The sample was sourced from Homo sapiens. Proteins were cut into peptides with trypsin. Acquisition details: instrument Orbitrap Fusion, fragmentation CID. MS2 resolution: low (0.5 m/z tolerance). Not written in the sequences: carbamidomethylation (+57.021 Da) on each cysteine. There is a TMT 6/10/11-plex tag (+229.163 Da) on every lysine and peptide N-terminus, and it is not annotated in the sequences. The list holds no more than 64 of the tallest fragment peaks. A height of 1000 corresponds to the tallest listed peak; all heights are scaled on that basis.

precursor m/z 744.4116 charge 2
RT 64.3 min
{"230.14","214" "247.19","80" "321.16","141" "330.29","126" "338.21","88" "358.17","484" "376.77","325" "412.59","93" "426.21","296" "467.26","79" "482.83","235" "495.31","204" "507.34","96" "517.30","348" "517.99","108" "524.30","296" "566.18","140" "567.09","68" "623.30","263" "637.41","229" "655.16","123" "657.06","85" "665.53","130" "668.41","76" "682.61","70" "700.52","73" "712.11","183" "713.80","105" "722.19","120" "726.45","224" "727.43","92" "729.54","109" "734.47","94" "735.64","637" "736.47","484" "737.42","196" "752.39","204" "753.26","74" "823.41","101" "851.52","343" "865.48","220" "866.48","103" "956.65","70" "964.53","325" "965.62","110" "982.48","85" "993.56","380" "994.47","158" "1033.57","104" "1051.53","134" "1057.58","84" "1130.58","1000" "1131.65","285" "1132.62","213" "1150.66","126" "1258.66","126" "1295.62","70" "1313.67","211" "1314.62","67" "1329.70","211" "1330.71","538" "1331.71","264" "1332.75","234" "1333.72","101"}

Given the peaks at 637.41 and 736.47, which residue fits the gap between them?
The step is 99.06; valine (V) has residue mass 99.07 and matches it.

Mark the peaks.
338.21,y2 +YR
524.30,y4 +SV
637.41,y5 +I
736.47,y6 +V
865.48,y7 +E
993.56,y8 +Q
1130.58,y9 +H
358.17,b1 +Q
495.31,b2 +H
623.30,b3 +Q
752.39,b4 +E
851.52,b5 +V
426.21,b5 2+
964.53,b6 +I
482.83,b6 2+
1051.53,b7 +S
1150.66,b8 +V
1313.67,b9 +Y
321.16,y2-NH3
507.34,y4-NH3
734.47,b4-H2O
1033.57,b7-H2O
1295.62,b9-H2O
330.29,a1
467.26,a2
735.64,precursor-H2O 2+
737.42,y6 iso1
753.26,b4 iso1
866.48,y7 iso1
965.62,b6 iso1
994.47,y8 iso1
1131.65,y9 iso1
1314.62,b9 iso1

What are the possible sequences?
1) QHQEVISVYR (99%)

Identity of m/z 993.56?
m/z 993.56 is due to y8, that is, the last 8 residues (QEVISVYR), charge 1+.